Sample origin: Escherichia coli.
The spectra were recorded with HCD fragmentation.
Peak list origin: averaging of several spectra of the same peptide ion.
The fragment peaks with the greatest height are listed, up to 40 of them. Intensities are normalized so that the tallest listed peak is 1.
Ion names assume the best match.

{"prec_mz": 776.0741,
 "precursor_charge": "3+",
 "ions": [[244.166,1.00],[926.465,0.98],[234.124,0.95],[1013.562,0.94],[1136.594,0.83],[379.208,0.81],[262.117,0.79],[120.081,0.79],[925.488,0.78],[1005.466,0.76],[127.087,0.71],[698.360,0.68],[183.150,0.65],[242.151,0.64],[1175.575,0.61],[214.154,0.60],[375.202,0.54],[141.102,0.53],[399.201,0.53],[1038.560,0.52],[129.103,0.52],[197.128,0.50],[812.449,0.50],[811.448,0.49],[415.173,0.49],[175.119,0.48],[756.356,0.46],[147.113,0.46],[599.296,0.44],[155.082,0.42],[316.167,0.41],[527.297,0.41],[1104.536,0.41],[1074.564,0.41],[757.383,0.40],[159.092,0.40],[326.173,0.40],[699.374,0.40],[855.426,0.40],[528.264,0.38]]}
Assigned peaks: {"Imm-F": 120.081, "y1-H2O+": 129.103, "y1+": 147.113, "b3+": 316.167, "y3+": 399.201, "y6+": 756.356, "y7+": 855.426, "y8+": 926.465, "y10+": 1136.594}
ID: FPAIIYGGK(carb)EAPLAVELDHDK [0.90]
Formula: C107H164N26O32
Calculated mass: 2325.2005 Da
Share of listed intensity explained: 23%
Bonds covered: 7 of 20
Order not fixed by the main ion series: F1-A3, I4-A11, P12-L13, E16-D18, H19-D20